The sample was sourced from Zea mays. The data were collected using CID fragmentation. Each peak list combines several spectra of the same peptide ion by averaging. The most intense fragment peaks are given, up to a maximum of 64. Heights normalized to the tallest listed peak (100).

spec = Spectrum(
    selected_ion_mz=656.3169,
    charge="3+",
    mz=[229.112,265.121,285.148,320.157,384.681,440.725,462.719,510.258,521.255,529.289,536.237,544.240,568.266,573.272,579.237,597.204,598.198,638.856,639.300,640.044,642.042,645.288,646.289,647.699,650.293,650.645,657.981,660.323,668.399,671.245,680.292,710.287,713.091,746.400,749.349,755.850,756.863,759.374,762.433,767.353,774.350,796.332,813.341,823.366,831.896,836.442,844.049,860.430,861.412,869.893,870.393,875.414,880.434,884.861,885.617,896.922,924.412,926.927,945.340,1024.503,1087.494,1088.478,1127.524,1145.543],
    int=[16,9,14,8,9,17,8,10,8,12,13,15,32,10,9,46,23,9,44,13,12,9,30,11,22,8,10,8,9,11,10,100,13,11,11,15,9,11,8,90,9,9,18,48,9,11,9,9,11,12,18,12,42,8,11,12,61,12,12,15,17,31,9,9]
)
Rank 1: PIGGDAGAQLYTILDM[Oxidation]C[Carbamidomethyl]R, probability 0.90
Elemental formula: C83H135N23O28S2; Backbone bonds with an ion: 8 of 17; Order not fixed by the main ion series: P1-G7, D15-R18
Ion assignments: 229.112 (internal LD), 462.719 (y7++), 544.240 (y8++), 568.266 (b7+), 597.204 (y4+), 598.198 (y4+ isotope), 639.300 (b8+), 646.289 (y5-CH4SO+), 650.293 (parent-H2O+++), 710.287 (y5+), 749.349 (b9-H2O+), 755.850 (y13-NH3++), 759.374 (y6-CH4SO+), 767.353 (b9+), 823.366 (y6+), 869.893 (y16-H2O++), 870.393 (y16-H2O++ isotope), 880.434 (b10+), 924.412 (y7+), 926.927 (y17-NH3++), 1127.524 (b12-NH3+)